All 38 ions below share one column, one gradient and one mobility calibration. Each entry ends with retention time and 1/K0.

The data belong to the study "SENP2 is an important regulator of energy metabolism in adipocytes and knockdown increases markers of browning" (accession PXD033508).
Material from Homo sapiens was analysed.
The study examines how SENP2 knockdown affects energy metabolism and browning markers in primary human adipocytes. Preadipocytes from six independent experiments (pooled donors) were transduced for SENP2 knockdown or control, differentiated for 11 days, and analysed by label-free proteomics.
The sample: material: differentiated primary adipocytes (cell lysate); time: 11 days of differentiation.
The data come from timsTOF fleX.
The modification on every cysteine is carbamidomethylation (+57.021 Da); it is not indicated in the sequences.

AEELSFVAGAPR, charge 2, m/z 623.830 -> 1/K0 0.919, RT 31.9 min
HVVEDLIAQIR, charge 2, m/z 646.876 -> 1/K0 0.939, RT 41.8 min
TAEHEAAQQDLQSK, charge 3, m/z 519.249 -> 1/K0 0.735, RT 4.8 min
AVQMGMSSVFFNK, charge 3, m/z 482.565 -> 1/K0 0.778, RT 48.9 min
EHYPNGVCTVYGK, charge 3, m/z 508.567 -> 1/K0 0.780, RT 11.8 min
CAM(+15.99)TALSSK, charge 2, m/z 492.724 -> 1/K0 0.792, RT 4.6 min
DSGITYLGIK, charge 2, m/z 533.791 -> 1/K0 0.841, RT 36.5 min
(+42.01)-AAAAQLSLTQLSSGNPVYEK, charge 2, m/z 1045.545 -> 1/K0 1.227, RT 59.1 min
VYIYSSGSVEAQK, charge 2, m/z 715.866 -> 1/K0 0.953, RT 17.1 min
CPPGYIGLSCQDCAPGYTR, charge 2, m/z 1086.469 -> 1/K0 1.147, RT 31.1 min
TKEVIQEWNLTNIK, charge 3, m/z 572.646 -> 1/K0 0.865, RT 40.8 min
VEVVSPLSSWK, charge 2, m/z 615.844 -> 1/K0 0.908, RT 44.0 min
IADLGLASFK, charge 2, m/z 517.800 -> 1/K0 0.839, RT 42.5 min
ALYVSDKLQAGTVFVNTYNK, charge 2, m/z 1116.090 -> 1/K0 1.238, RT 43.7 min
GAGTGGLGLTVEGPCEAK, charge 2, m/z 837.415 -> 1/K0 1.018, RT 28.5 min
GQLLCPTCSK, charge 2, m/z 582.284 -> 1/K0 0.866, RT 9.2 min
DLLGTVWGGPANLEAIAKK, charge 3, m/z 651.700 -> 1/K0 0.902, RT 65.9 min
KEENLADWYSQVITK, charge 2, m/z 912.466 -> 1/K0 1.099, RT 51.8 min
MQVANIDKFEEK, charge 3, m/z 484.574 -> 1/K0 0.776, RT 23.8 min
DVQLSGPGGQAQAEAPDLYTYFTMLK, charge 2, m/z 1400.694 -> 1/K0 1.364, RT 79.3 min
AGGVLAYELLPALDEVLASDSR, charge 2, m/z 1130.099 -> 1/K0 1.229, RT 80.5 min
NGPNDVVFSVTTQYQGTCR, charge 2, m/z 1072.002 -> 1/K0 1.165, RT 41.1 min
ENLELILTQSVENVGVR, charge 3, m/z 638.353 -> 1/K0 0.867, RT 75.9 min
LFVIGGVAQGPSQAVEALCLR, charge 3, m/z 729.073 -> 1/K0 0.952, RT 68.7 min
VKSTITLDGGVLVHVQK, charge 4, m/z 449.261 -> 1/K0 0.784, RT 30.1 min
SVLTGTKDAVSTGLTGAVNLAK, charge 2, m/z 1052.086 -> 1/K0 1.224, RT 45.2 min
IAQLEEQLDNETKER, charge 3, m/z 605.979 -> 1/K0 0.860, RT 24.4 min
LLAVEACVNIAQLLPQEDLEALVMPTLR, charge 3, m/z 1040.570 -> 1/K0 1.078, RT 80.5 min
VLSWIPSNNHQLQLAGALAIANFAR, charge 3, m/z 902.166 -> 1/K0 1.162, RT 78.9 min
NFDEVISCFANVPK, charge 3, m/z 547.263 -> 1/K0 0.834, RT 62.9 min
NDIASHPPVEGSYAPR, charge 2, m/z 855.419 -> 1/K0 1.036, RT 13.3 min
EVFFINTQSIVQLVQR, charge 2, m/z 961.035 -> 1/K0 1.136, RT 79.1 min
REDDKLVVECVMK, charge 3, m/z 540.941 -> 1/K0 0.837, RT 21.6 min
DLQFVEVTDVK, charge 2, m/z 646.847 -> 1/K0 0.947, RT 42.8 min
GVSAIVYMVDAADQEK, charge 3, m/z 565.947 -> 1/K0 0.844, RT 61.2 min
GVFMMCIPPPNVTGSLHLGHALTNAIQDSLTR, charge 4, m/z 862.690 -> 1/K0 0.876, RT 78.6 min
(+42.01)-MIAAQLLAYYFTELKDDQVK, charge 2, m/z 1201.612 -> 1/K0 1.392, RT 81.7 min
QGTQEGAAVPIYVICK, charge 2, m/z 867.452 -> 1/K0 1.053, RT 38.2 min